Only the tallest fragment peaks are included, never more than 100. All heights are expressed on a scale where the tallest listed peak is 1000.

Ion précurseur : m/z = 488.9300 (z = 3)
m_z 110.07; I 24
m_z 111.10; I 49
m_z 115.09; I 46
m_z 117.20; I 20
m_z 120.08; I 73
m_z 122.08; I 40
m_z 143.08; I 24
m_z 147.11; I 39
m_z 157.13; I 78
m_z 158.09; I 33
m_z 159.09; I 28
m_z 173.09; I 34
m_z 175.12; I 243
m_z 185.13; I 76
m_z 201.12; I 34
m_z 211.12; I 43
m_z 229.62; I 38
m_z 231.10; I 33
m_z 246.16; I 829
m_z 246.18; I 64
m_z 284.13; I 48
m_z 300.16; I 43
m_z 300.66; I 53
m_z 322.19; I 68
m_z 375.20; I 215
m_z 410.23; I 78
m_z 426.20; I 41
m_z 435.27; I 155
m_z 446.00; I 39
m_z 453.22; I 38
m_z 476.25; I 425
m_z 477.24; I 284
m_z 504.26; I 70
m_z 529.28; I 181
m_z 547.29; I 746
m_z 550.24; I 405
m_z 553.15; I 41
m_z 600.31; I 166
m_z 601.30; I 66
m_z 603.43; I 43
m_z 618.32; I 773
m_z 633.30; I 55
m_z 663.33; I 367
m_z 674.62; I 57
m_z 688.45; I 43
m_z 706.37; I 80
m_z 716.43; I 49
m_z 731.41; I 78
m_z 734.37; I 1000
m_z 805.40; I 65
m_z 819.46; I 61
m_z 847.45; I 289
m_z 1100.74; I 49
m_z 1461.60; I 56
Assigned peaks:
mz,ion
175.12,y1 +R
246.16,y2 +A
375.20,y3 +E
476.25,y4 +T
547.29,y5 +A
618.32,y6 +A
731.41,y7 +L
550.24,b4
663.33,b5 +L
734.37,b6 +A
847.45,b7 +L
158.09,y1-NH3
229.62,y4-H2O(2+)
529.28,y5-H2O
600.31,y6-H2O
300.66,y6-H2O(2+)
706.37,a6
819.46,a7
115.09,internal AA-CO
143.08,internal AA
157.13,internal LA-CO
173.09,internal AT
185.13,internal LA
231.10,internal TE
300.16,internal DLA
120.08,imm F
Best match: MRFDLALAATEAR - high, 90%
Theoretical neutral mass: 1463.7555 Da; Share of listed intensity explained: 79%; Bond coverage: 9 of 12; Protein: RNA polymerase-associated protein CTR9 homolog (CTR9, Q6PD62); Position in protein: 803-815; Neutral mass: 1463.768 Da

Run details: The origin of the sample is Homo sapiens. Digestion was done with trypsin. The fragmentation method was HCD.